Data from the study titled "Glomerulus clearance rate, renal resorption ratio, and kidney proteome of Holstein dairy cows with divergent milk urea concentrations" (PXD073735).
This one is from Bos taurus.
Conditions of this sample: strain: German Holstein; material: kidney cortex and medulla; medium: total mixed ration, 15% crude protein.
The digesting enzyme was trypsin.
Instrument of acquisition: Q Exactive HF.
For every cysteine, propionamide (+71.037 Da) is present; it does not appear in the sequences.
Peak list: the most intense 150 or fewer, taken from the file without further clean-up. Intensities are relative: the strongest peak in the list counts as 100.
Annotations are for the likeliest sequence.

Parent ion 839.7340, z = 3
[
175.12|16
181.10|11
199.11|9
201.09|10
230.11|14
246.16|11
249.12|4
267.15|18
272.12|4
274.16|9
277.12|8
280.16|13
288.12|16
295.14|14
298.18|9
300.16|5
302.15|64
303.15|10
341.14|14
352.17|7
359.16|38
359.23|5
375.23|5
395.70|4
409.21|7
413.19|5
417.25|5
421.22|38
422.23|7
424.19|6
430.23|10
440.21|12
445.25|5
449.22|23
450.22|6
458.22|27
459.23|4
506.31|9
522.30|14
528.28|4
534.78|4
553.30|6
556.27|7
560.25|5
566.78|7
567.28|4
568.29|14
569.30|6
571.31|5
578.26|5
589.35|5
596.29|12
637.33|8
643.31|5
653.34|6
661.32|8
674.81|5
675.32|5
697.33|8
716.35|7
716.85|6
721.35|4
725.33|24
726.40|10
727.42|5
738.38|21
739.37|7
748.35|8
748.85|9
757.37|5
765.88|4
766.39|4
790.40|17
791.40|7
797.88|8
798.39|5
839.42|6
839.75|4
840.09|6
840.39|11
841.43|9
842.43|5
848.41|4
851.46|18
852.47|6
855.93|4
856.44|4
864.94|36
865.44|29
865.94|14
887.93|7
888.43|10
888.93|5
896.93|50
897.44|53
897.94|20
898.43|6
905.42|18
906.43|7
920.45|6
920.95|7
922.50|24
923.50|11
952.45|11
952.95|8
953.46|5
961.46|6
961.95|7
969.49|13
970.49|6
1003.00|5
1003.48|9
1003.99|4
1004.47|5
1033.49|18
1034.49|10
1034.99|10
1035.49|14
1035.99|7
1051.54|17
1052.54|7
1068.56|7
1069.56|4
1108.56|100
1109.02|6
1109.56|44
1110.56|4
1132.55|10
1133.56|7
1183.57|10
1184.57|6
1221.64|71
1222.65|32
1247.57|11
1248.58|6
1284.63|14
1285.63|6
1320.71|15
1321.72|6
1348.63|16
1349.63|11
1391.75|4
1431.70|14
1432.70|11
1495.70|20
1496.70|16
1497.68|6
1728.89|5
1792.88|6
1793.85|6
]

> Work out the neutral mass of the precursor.
It is 2516.180 Da, since (m/z − 1.00728) × 3 gives that value.

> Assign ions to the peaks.
175.12 (y1), 246.16 (y2), 274.16 (a3), 280.16 (internal PTV-H2O), 298.18 (internal PTV), 302.15 (b3), 303.15 (b3 isotope), 352.17 (internal GFF), 395.70 (y6 2+), 421.22 (a4), 422.23 (a4 isotope), 424.19 (internal FFE), 445.25 (internal PTVF), 449.22 (b4), 450.22 (b4 isotope), 506.31 (y4), 534.78 (y9-CH4SO 2+), 566.78 (y9 2+), 567.28 (y9 2+ isotope), 568.29 (a5), 569.30 (a5 isotope), 596.29 (b5), 653.34 (y5), 661.32 (internal PTVFTD), 674.81 (y11 2+), 675.32 (y11 2+ isotope), 697.33 (a6), 716.35 (y12-CH4SO 2+), 716.85 (y12-CH4SO 2+ isotope), 725.33 (b6), 726.40 (y6-CH4SO), 748.35 (y12 2+), 748.85 (y12 2+ isotope), 765.88 (y13-CH4SO 2+), 766.39 (y13-CH4SO 2+ isotope), 790.40 (y6), 791.40 (y6 isotope), 797.88 (y13 2+), 798.39 (y13 2+ isotope), 841.43 (y7-CH4SO), 842.43 (y7-CH4SO isotope), 848.41 (y14 2+), 864.94 (y15-CH4SO 2+), 865.44 (y15-CH4SO 2+ isotope), 865.94 (y15-CH4SO 2+ 2nd isotope), 887.93 (y15-H2O 2+), 888.43 (y15-NH3 2+), 888.93 (y15-NH3 2+ isotope), 896.93 (y15 2+), 897.44 (y15 2+ isotope), 897.94 (y15 2+ 2nd isotope), 898.43 (y15 2+ 3rd isotope), 905.42 (y7), 906.43 (y7 isotope), 952.45 (y16-H2O 2+), 952.95 (y16-H2O 2+ isotope), 953.46 (y16-H2O 2+ 2nd isotope), 961.46 (y16 2+), 961.95 (y16 2+ isotope), 969.49 (y8-CH4SO), 970.49 (y8-CH4SO isotope), 1033.49 (y8), 1034.49 (y8 isotope), 1068.56 (y9-CH4SO), 1069.56 (y9-CH4SO isotope), 1132.55 (y9), 1133.56 (y9 isotope), 1183.57 (y10-CH4SO), 1184.57 (y10-CH4SO isotope), 1247.57 (y10), 1248.58 (y10 isotope), 1284.63 (y11-CH4SO), 1285.63 (y11-CH4SO isotope), 1348.63 (y11), 1349.63 (y11 isotope), 1431.70 (y12-CH4SO), 1432.70 (y12-CH4SO isotope), 1495.70 (y12), 1496.70 (y12 isotope), 1792.88 (y15)

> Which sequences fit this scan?
PGFFFEPTVFTDVQDHM[Oxidation]FIAR
Confidence: almost certain

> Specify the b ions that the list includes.
b3, b4, b5 and b6.

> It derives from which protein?
10-formyltetrahydrofolate dehydrogenase (ALDH1L1, E1BMG9), residues 782 to 802.

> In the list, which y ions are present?
y1, y2, y4, y5, y6, y7, y8, y9, y10, y11, y12, y13, y14, y15 and y16.